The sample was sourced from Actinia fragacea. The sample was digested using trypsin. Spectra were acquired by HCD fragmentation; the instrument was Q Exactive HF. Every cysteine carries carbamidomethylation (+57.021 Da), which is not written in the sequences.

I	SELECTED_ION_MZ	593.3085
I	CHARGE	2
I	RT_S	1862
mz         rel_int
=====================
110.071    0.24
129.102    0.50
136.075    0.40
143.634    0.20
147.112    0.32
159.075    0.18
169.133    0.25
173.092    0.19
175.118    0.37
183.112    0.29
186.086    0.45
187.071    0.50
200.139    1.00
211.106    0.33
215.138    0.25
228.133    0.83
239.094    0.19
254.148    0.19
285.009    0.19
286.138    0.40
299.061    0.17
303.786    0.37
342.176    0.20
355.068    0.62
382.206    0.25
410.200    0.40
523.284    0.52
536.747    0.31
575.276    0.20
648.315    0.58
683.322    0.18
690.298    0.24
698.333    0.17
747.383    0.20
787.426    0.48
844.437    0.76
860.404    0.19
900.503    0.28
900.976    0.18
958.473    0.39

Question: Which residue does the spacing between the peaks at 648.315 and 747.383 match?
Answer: Difference 99.068, in line with valine (V) (residue mass 99.068).

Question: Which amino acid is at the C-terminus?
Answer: K, that is, lysine.

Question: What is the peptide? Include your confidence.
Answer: NLNPVGSDLEK, probability 99%

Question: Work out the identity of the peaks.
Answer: y(1)-18 = 129.102, y(1) = 147.112, a(2) = 200.139, b(2)-17 = 211.106, b(2) = 228.133, int PVG = 254.148, b(3) = 342.176, y(6) = 648.315, y(7) = 747.383, y(8) = 844.437, y(9) = 958.473

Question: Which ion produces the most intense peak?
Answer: Assignment for m/z 200.139: a(2), i.e. the first 2 residues (NL), charge 1+, minus CO.

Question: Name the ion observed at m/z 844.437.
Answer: m/z 844.437 is y(8): the last 8 residues (PVGSDLEK), charge 1+.

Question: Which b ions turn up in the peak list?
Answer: b2 and b3.